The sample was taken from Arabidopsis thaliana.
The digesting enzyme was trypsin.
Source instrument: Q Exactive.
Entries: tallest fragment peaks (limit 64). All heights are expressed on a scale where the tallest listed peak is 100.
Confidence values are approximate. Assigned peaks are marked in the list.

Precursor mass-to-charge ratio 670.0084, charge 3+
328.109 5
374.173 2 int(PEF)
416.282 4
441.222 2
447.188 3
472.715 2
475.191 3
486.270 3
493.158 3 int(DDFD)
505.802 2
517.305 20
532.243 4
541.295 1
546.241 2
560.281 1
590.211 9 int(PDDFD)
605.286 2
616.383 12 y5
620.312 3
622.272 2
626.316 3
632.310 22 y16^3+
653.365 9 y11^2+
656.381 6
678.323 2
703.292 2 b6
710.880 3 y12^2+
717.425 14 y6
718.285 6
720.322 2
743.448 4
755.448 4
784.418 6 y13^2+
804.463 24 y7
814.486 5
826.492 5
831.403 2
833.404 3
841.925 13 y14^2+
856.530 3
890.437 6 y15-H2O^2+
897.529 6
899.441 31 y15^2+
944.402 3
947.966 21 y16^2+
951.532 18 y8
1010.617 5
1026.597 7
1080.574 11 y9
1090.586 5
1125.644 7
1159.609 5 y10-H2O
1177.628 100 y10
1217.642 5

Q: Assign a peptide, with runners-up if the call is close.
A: LPDDFDKPEFSTVTIQR
Certainty: high